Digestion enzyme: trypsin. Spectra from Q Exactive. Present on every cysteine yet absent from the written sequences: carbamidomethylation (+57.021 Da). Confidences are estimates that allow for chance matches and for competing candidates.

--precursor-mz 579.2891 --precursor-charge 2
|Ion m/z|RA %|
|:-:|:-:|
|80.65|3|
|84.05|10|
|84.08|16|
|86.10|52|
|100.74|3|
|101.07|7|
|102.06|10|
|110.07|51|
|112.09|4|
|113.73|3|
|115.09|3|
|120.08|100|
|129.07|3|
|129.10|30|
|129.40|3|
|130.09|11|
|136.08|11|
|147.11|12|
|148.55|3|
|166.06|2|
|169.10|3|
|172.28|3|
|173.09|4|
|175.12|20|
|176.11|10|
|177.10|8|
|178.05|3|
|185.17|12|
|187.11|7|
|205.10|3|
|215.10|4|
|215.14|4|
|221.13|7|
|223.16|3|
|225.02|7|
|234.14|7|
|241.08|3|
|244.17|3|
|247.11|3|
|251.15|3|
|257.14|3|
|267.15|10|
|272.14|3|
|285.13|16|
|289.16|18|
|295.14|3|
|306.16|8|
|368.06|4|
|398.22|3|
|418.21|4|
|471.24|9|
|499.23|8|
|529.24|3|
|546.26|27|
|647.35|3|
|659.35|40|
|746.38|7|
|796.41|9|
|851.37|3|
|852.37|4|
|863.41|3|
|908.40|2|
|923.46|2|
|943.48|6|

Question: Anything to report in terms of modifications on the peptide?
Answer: No modification to report.

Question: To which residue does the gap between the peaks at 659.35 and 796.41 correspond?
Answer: Measured gap 137.06 versus residue mass 137.06: a match to histidine (H).

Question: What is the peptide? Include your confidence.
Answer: VDFHIQENR (0.99)

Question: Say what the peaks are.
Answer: imm. E-18 (84.05); imm. L/I (86.10); imm. Q (101.07); imm. E (102.06); imm. H (110.07); imm. R-17 (112.09); imm. F (120.08); y1 (175.12); a2 (187.11); b2 (215.10); int. HI-28 (223.16); int. HI (251.15); int. FH-28 (257.14); y2-17 (272.14); int. FH (285.13); y2 (289.16); int. FHI (398.22); y3 (418.21); a4 (471.24); b4 (499.23); y4-17 (529.24); y4 (546.26); y5 (659.35); y6 (796.41); y7 (943.48)

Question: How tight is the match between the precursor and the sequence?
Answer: The expected m/z is 579.2885, making the error +1.0 ppm.

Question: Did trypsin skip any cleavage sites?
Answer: It has none.